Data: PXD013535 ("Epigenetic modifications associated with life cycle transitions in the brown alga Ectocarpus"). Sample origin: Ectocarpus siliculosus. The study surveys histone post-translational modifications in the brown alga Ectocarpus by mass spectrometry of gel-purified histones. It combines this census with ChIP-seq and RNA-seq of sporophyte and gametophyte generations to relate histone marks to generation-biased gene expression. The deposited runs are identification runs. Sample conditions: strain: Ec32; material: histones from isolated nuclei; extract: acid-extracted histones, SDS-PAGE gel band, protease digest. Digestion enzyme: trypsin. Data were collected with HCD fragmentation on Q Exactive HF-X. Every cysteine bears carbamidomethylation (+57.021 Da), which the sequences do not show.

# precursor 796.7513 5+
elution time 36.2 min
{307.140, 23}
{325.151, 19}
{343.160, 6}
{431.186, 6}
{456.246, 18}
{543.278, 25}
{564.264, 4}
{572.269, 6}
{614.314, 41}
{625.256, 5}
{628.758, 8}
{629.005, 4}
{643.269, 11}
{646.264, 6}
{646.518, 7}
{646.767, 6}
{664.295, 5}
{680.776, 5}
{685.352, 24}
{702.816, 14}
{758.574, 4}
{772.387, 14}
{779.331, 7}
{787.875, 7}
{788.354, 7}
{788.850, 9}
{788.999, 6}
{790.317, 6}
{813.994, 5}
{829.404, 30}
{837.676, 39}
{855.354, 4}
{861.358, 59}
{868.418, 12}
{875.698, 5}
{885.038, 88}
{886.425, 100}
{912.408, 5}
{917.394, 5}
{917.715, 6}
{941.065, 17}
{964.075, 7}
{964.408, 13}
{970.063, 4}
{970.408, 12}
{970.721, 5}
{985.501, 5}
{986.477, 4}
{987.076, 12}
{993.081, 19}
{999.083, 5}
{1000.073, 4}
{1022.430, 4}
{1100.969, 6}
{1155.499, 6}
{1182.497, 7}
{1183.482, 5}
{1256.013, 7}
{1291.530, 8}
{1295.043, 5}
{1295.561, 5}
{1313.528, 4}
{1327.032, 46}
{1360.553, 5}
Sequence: AAGDEKPQDQDSGYHGRDDSAYM(+15.99)AAPASSVGGSAASPDPK, confident
Modifications: oxidation on M23; Elemental formula: C163H247N49O66S; Theoretical neutral mass: 3978.7198 Da; Backbone bonds with an ion: 20 of 39; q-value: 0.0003; Taxon: Ectocarpus siliculosus
Fragment annotation:
m/z 343.16: internal-PASS
m/z 456.25: y_4
m/z 543.28: y_5
m/z 572.27: b_6
m/z 614.31: y_6
m/z 643.27: b_18³⁺
m/z 685.35: y_7
m/z 772.39: y_8
m/z 829.40: y_9
m/z 837.68: b_23³⁺
m/z 861.36: b_24³⁺
m/z 868.42: y_10-H2O
m/z 885.04: b_25³⁺
m/z 886.43: y_10
m/z 912.41: b_9
m/z 917.39: b_26³⁺
m/z 941.07: b_27³⁺
m/z 964.41: b_18²⁺
m/z 970.06: b_28³⁺
m/z 985.50: y_11
m/z 999.08: b_29³⁺
m/z 1100.97: b_21²⁺
m/z 1155.50: b_11
m/z 1182.50: b_22²⁺
m/z 1256.01: b_23²⁺
m/z 1291.53: b_24²⁺
m/z 1327.03: b_25²⁺